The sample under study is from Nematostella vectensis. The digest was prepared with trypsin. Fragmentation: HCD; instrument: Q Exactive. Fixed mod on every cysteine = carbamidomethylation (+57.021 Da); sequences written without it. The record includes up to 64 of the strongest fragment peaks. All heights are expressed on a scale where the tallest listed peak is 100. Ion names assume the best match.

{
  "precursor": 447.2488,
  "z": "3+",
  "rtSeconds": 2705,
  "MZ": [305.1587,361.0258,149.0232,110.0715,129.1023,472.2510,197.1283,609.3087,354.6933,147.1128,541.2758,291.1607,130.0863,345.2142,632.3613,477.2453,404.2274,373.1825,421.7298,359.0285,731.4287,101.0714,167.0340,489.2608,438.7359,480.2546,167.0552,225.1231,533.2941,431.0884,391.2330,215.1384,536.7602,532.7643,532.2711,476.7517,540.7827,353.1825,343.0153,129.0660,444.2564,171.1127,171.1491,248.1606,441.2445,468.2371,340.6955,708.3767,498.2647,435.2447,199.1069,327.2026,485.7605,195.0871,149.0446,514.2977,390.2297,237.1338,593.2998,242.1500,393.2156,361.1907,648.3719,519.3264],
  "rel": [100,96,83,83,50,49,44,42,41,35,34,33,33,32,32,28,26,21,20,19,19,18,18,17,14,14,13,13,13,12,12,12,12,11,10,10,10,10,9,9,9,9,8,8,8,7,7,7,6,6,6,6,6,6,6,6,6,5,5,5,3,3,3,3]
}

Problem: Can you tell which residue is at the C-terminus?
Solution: Lysine (K).

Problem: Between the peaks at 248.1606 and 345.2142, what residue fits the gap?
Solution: The distance between the peaks is 97.0536, which fits the residue mass of proline (P), 97.0528.

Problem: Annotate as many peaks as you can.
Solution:
110.0715  immonium H
129.1023  y_1-H2O
130.0863  y_1-NH3
147.1128  y_1
171.1127  internal TP-CO
199.1069  internal TP
237.1338  internal VH
248.1606  y_2
305.1587  b_5++
327.2026  y_3-H2O
345.2142  y_3
354.6933  b_6++
373.1825  b_3
404.2274  b_7++
438.7359  b_8-H2O++
441.2445  p-H2O+++
444.2564  a_4
472.2510  b_4
489.2608  b_9-H2O++
498.2647  b_9++
533.2941  y_5
609.3087  b_5
632.3613  y_6
708.3767  b_6
731.4287  y_7

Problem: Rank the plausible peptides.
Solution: RSEVHVVSTPTK
Estimated confidence: 99%
Not ruled out: -

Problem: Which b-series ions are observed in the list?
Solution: b3, b4, b5, b6, b7 and b9.